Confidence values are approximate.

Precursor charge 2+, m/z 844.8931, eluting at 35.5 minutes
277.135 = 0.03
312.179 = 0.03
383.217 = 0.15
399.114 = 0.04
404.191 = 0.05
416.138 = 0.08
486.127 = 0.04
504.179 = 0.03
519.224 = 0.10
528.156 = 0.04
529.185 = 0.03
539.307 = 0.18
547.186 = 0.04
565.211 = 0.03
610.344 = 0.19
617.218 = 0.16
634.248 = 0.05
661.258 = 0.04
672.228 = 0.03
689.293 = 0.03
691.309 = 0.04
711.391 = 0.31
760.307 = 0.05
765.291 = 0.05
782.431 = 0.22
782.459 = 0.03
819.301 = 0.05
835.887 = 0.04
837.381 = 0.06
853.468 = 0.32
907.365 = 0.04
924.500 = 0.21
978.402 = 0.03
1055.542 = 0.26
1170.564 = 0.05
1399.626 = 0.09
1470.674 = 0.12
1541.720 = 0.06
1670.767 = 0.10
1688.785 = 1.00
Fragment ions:
mz,ion
312.179,y2
383.217,y3
539.307,y5
610.344,y6
711.391,y7
782.431,y8
853.468,y9
924.500,y10
1055.542,y11
1170.564,y12
1470.674,y15
1541.720,y16
404.191,b4
519.224,b5
634.248,b6
765.291,b7
907.365,b9
978.402,b10
617.218,b6-NH3
819.301,b8-NH3
835.887,parent-H2O^2+
1688.785,parent
Sequences that fit:
#1 FAANDDMAAATAGVAHR (prob. 99%)
Calculated monoisotopic mass: 1687.7737 Da; Backbone bonds with an ion: 13 of 16; Neutral mass: 1687.772 Da; Order not fixed by the main ion series: A3-N4, G13-V14, H16-R17

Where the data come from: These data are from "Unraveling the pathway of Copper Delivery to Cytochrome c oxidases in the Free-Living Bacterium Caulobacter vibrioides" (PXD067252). The sample analysed here came from Caulobacter vibrioides NA1000. Sample conditions: strain: NA1000; material: whole cells. For digestion, trypsin was used. Data were collected on timsTOF Pro.